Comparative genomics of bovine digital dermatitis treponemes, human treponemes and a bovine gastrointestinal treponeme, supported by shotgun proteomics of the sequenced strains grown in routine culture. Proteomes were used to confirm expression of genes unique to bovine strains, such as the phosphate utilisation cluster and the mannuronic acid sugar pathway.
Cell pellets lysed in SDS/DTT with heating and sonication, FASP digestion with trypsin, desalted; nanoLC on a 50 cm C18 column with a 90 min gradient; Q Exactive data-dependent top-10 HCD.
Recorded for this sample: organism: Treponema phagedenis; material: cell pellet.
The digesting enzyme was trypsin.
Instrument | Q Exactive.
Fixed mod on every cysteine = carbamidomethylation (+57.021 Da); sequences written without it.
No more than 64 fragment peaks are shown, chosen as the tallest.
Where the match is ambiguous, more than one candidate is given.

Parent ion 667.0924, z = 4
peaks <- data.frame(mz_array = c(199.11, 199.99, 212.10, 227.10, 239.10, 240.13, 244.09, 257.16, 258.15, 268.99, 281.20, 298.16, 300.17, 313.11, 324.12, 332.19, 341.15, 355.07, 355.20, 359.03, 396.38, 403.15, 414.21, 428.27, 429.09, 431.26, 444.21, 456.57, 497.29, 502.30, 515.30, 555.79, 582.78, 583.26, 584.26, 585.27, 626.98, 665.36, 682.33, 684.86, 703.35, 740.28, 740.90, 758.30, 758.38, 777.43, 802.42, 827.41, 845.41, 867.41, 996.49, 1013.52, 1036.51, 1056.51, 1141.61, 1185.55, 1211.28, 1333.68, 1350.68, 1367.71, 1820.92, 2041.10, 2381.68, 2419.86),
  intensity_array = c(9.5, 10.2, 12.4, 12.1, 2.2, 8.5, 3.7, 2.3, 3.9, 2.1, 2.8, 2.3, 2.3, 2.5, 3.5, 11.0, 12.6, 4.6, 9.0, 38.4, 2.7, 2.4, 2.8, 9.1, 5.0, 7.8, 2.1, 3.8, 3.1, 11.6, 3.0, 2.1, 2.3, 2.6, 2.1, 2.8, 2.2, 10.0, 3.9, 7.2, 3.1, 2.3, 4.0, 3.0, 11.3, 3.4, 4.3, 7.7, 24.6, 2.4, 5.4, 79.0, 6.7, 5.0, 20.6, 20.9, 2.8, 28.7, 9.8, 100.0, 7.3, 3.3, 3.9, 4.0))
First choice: KWLSENSPNELPEKPNHYAVGQK - 99%
Chemical formula: C119H181N33O37
Matched intensity: 73%
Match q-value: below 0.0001
Stretches of unproven order: K1-L3, E5-N6, P8-N9, P12-E13, P15-N16, G21-K23
Fragment ions: 332.19 -> y3, 431.26 -> y4, 502.30 -> y5, 665.36 -> y6, 802.42 -> y7, 1013.52 -> y9, 1141.61 -> y10, 1367.71 -> y12, 456.57 -> y12 3+, 740.90 -> y13 2+, 1820.92 -> y16, 428.27 -> b3, 515.30 -> b4, 758.38 -> b6, 845.41 -> b7, 1056.51 -> b9, 1185.55 -> b10, 257.16 -> y2-H2O, 258.15 -> y2-NH3, 996.49 -> y9-NH3, 1350.68 -> y12-NH3, 298.16 -> b2-NH3, 497.29 -> b4-H2O, 827.41 -> b7-H2O, 414.21 -> b7-H2O 2+, 199.11 -> PE-CO internal, 212.10 -> PN internal, 227.10 -> PE internal, 244.09 -> EN internal, 300.17 -> WL internal, 341.15 -> PNE internal, 355.20 -> PEK internal, 444.21 -> LSEN internal, 583.26 -> PNHYA internal, 682.33 -> PNHYAV internal, 703.35 -> PEKPNH internal